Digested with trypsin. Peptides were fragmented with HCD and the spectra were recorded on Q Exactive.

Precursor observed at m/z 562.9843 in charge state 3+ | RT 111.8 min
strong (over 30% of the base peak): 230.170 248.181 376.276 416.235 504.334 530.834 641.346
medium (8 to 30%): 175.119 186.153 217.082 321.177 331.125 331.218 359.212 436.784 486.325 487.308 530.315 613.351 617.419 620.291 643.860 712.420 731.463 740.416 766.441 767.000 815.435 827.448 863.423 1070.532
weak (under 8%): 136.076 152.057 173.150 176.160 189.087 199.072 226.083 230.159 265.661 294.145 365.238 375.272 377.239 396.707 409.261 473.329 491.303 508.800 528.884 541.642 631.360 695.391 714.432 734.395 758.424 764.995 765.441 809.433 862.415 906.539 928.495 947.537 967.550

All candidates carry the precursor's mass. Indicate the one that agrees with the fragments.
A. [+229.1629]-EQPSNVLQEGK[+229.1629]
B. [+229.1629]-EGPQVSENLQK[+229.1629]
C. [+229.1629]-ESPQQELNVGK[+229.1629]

Choose B, [+229.1629]-EGPQVSENLQK[+229.1629]. Count the b and y ions that match: 3 for A, 11 for B and 3 for C.

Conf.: almost certain
Ions assigned:
mz,ion
189.087,SE-CO internal
199.072,SE-H2O internal
217.082,SE internal
230.170,intact tag
331.125,SEN internal
331.218,a1
359.212,b1
376.276,y1
416.235,b2
486.325,y2-H2O
487.308,y2-NH3
504.334,y2
613.351,a4
617.419,y3
641.346,b4
712.420,a5
714.432,y4-NH3
731.463,y4
740.416,b5
809.433,b6-H2O
827.448,b6
947.537,y6
1070.532,b8